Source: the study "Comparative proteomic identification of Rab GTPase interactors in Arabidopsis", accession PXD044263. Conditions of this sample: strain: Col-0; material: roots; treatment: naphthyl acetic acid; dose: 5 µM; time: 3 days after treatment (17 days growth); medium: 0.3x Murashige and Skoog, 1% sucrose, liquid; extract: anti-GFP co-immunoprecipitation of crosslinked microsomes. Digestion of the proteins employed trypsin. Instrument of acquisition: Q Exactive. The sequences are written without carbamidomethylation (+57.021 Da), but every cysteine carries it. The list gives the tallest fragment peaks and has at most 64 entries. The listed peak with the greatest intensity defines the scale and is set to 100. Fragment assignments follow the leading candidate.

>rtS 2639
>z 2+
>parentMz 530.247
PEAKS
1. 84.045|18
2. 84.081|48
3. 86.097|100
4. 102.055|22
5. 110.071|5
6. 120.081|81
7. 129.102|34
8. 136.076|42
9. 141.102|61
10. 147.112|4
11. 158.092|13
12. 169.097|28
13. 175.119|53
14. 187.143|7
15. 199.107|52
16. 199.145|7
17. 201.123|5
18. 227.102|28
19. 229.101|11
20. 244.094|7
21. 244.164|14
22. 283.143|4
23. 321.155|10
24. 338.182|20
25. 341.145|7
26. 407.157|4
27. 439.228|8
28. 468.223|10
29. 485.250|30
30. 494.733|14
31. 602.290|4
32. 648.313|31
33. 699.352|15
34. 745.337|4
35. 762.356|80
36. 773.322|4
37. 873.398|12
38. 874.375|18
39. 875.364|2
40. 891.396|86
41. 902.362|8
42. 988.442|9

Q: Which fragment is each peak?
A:
y6: 891.396
immonium F: 120.081
y5: 762.356
a2: 141.102
y1: 175.119
internal-PE-CO: 199.107
immonium Y: 136.076
y4: 648.313
y3: 485.250
b2: 169.097
internal-PE: 227.102
immonium E: 102.055
y2: 338.182
y6-NH3: 874.375
immonium E-H2O: 84.045
y7 2+: 494.733
y1-NH3: 158.092
y3-NH3: 468.223
y2-NH3: 321.155
y7: 988.442
internal-PEN: 341.145
internal-EN: 244.094
internal-ENY: 407.157
y5-NH3: 745.337

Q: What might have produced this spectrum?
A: APENYFYR
Confidence: 99%

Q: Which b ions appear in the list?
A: b2.

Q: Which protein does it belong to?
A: ABC transporter B family member 19 (ABCB19, Q9LJX0), residues 668 to 675; it is shared, with other genes numbering 3.

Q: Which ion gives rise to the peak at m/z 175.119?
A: Ion: y1. m/z: 175.119. Corresponds to the last residue (R), charge 1+.